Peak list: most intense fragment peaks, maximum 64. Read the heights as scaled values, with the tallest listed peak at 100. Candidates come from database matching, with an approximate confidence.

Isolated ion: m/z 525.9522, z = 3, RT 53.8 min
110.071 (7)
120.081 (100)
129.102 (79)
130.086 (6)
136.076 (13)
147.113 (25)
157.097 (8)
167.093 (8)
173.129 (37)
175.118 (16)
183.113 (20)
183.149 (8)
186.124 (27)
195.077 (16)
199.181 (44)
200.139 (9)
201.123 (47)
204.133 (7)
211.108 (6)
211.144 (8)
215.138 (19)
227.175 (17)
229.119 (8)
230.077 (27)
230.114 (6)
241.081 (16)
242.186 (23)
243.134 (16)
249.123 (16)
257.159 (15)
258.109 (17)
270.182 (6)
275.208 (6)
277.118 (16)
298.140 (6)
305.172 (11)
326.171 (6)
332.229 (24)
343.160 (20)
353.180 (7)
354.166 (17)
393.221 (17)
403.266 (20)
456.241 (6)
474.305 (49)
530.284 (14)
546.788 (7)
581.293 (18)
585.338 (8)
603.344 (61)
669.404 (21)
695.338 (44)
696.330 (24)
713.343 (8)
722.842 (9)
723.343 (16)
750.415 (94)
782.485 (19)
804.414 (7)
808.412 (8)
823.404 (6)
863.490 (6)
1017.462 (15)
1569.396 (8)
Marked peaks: imm. F = 120.081 | y1-H2O+ = 129.102 | y1-NH3+ = 130.086 | y1+ = 147.113 | internal GK = 186.124 | internal LL-CO = 199.181 | internal LD-CO = 201.123 | internal EL-CO = 215.138 | internal LL = 227.175 | internal LD = 229.119 | internal DN = 230.077 | a2+ = 230.114 | b2-NH3+ = 241.081 | internal EL = 243.134 | internal FE-CO = 249.123 | internal AGK = 257.159 | b2+ = 258.109 | y2+ = 275.208 | internal FE = 277.118 | y3+ = 332.229 | internal LDN = 343.160 | b3-H2O+ = 353.180 | b3-NH3+ = 354.166 | y4+ = 403.266 | internal LLDN = 456.241 | y5+ = 474.305 | y10++ = 546.788 | b5-H2O+ = 581.293 | y6-H2O+ = 585.338 | y6+ = 603.344 | b6-H2O+ = 695.338 | b6+ = 713.343 | y7+ = 750.415 | b7-H2O+ = 808.412 | y8+ = 863.490
Match: QELLDNIFEAAGKK (99%)
PTMs: none | Formula: C70H114N18O23 | Precursor error: +2.8 ppm | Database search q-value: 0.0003

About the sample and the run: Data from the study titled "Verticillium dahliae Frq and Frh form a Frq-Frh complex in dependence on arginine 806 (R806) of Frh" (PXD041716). Sample source (organism): Verticillium dahliae JR2. Sample conditions: strain: JR2; material: mycelium; medium: simulated xylem medium (liquid); time: 2 days. Protease used: trypsin. Which instrument and fragmentation? Q Exactive HF and HCD.